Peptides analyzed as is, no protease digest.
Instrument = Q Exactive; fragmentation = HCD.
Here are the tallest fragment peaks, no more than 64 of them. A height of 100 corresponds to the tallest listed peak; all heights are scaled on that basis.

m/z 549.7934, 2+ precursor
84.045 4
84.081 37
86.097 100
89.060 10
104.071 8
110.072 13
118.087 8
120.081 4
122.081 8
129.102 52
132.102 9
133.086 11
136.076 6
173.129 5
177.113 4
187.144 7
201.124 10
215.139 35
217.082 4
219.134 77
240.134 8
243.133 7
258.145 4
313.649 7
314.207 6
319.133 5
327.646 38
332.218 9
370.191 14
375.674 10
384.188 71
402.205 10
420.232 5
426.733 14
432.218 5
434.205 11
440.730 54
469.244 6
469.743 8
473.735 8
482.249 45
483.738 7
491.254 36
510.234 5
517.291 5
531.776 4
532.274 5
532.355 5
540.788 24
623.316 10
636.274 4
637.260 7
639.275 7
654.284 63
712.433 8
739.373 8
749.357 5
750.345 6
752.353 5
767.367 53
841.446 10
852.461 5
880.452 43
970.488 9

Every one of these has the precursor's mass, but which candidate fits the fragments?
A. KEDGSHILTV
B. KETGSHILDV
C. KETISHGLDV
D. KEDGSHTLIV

The answer is A.

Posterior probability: 99%
Fragment assignments: 84.045 (imm(E-H2O)), 84.081 (imm(K-NH3)), 86.097 (imm(L/I)), 110.072 (imm(H)), 118.087 (y1), 187.144 (internal-LT-CO), 201.124 (y2-H2O), 215.139 (internal-LT), 219.134 (y2), 240.134 (b2-H2O), 258.145 (b2), 314.207 (y3-H2O), 319.133 (b6-NH3++), 327.646 (b6++), 332.218 (y3), 375.674 (b7-NH3++), 384.188 (b7++), 432.218 (b8-NH3++), 440.730 (b8++), 482.249 (b9-H2O++), 491.254 (b9++), 540.788 (p-H2O++), 636.274 (b6-H2O), 637.260 (b6-NH3), 654.284 (b6), 739.373 (a7), 749.357 (b7-H2O), 750.345 (b7-NH3), 767.367 (b7), 841.446 (y8), 852.461 (a8), 880.452 (b8), 970.488 (y9)